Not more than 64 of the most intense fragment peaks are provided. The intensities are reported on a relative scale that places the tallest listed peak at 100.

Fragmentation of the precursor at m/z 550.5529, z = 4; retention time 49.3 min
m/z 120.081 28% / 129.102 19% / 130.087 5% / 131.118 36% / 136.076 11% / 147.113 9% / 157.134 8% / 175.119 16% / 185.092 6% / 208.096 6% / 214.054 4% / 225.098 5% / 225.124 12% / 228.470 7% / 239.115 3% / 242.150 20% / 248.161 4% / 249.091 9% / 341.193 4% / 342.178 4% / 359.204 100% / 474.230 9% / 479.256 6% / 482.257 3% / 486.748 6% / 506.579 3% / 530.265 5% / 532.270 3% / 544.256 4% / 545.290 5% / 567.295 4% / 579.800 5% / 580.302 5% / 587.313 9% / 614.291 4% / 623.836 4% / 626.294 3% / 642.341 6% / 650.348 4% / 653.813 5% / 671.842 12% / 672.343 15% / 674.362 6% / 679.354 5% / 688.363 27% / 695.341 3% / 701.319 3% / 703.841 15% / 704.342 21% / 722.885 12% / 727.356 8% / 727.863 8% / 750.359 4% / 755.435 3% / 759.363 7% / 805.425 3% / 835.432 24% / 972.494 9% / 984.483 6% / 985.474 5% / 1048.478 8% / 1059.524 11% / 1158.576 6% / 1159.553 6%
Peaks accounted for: 147.113 is y1 +K | 248.161 is y2 +T | 567.295 is y10(2+) | 623.836 is y11(2+) +I | 674.362 is y12(2+) +T | 722.885 is y13(2+) +P | 482.257 is y13(3+) | 545.290 is b5 | 642.341 is b6 +P | 755.435 is b7 +L | 129.102 is y1-H2O | 130.087 is y1-NH3 | 479.256 is y8-H2O(2+)
Interpretation: LSTKDPLPTIASREEIEATK (0.90)
PTMs: none; Chemical formula: C95H163N25O34; Theoretical neutral mass: 2198.1794 Da; Protein: Large ribosomal subunit protein mL37 (MRPL37, Q9BZE1); Organism: Homo sapiens

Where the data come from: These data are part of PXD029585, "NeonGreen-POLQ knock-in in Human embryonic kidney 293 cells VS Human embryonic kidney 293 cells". Species: Homo sapiens. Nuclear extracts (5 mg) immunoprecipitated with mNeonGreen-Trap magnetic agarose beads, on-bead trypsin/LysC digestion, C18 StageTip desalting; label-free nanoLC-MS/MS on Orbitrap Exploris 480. Experimental condition: strain: HEK-293T; material: nuclear extract; extract: mNeonGreen-Trap immunoprecipitation. Protease for the digest: trypsin. The mass spectrometer used was Orbitrap Exploris 480, with HCD as the fragmentation method.